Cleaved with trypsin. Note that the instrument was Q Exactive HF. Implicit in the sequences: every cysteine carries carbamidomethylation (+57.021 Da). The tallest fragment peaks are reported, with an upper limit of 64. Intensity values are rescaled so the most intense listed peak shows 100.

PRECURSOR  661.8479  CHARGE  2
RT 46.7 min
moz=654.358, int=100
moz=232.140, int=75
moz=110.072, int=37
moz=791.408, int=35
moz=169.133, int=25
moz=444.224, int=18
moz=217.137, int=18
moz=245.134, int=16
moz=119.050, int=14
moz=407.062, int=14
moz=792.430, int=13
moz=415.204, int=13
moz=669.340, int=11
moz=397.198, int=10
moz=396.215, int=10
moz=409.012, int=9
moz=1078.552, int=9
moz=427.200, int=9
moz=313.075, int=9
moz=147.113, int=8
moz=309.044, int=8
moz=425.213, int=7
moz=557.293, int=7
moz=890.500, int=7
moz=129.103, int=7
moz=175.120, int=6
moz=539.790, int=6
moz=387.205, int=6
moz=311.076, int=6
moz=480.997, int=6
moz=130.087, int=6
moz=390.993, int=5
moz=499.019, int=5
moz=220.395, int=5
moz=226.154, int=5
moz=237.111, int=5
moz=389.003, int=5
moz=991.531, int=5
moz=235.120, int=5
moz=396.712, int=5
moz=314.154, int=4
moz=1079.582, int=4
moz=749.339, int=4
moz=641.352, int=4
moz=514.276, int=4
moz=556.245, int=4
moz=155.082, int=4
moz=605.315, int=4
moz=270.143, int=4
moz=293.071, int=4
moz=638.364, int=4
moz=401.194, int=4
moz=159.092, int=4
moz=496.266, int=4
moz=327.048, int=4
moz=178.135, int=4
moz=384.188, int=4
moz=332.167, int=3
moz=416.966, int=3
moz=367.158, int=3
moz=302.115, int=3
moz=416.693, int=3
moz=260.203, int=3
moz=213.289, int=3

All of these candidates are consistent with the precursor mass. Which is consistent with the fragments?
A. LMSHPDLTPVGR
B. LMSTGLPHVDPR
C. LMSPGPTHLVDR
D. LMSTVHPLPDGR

Answer D: LMSTVHPLPDGR. Ion matches (b and y): 9 for A, 10 for B, 8 for C and 15 for D.

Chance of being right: 99%
Matched peaks:
  110.072 imm. H
  175.120 y1+
  217.137 a2+
  232.140 y2+
  235.120 internal HP
  245.134 b2+
  314.154 b3-H2O+
  332.167 b3+
  387.205 y7-H2O++
  396.215 y7++
  415.204 b4-H2O+
  425.213 internal STVH
  427.200 y4-NH3+
  444.224 y4+
  496.266 y9++
  514.276 b5-H2O+
  539.790 y10++
  605.315 y11++
  654.358 y6+
  669.340 b6+
  791.408 y7+
  890.500 y8+
  991.531 y9+
  1078.552 y10+